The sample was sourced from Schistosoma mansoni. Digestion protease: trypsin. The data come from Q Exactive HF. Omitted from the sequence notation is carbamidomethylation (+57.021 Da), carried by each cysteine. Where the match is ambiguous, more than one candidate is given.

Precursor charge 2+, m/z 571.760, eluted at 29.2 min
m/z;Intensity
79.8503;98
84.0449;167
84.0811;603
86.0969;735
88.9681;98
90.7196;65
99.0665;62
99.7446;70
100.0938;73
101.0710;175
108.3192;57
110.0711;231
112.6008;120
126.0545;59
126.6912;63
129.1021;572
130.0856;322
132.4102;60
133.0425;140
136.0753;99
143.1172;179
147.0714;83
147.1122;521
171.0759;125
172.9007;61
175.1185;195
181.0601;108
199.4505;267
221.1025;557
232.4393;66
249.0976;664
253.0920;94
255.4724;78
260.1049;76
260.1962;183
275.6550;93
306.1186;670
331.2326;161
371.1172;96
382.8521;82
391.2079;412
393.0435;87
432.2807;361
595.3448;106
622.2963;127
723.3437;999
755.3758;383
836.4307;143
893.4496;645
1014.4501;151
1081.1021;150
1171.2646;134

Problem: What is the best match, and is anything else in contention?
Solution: QSGDCYTALK - near certain

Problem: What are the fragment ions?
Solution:
147.1122 y1
260.1962 y2
331.2326 y3
432.2807 y4
595.3448 y5
755.3758 y6
1014.4501 y9
129.1021 y1-H2O
130.0856 y1-NH3
371.1172 b4-NH3
101.0710 a1
84.0449 immonium Q-NH3
84.0811 immonium K-NH3
86.0969 immonium L/I
133.0425 immonium C(cam)
136.0753 immonium Y

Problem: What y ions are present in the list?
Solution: y1, y2, y3, y4, y5, y6 and y9.